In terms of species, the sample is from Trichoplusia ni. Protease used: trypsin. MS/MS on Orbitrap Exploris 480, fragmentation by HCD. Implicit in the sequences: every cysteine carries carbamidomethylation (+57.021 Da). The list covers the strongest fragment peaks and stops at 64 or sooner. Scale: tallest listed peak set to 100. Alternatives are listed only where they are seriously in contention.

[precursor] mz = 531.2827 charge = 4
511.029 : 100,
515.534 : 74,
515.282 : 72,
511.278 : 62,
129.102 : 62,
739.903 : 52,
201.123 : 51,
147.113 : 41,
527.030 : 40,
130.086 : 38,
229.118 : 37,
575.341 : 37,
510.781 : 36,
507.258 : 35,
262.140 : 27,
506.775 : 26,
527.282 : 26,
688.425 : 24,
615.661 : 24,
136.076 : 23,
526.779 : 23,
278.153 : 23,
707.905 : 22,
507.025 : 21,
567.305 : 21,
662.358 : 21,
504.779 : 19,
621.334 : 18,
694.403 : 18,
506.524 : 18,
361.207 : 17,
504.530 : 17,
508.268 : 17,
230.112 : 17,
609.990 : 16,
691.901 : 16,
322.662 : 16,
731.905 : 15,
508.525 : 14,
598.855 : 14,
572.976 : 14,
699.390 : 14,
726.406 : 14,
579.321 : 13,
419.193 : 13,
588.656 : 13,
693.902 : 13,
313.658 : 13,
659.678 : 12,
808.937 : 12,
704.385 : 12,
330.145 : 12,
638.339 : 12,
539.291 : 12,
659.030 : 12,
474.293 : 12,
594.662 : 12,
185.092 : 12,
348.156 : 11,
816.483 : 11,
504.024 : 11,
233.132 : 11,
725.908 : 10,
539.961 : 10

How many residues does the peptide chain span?
A total of 17 residues.

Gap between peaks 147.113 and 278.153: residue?
Gap 131.040: methionine (M), residue mass 131.040.

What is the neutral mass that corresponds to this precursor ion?
In daltons, 2121.102, from (m/z − 1.00728) × 4.

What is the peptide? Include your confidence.
M[+15.9949]IRYCSVIRVIAHTQMK
Posterior probability: 99%

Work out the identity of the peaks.
129.102 [y1-H2O]; 130.086 [y1-NH3]; 136.076 [imm. Y]; 147.113 [y1]; 233.132 [a2]; 278.153 [y2]; 313.658 [y5-H2O²⁺]; 322.662 [y5²⁺]; 507.258 [y4]; 515.282 [prec-CH4SO⁴⁺]; 515.534 [prec-CH4SO⁴⁺ isotope]; 526.779 [prec-H2O⁴⁺]; 527.030 [prec-NH3⁴⁺]; 527.282 [prec-NH3⁴⁺ isotope]; 539.291 [b13³⁺]; 572.976 [b14³⁺]; 598.855 [y10²⁺]; 615.661 [b15³⁺]; 621.334 [y15³⁺]; 659.030 [y16³⁺]; 691.901 [y12²⁺]; 704.385 [b11²⁺]; 739.903 [b12²⁺]

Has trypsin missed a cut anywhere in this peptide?
Cleavage did not occur after R3 and R9; the total is 2.

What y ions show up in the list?
y1, y2, y4, y5, y10, y12, y15 and y16.

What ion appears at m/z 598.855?
m/z 598.855 is due to y10²⁺, that is, the last 10 residues (IRVIAHTQMK), charge 2+.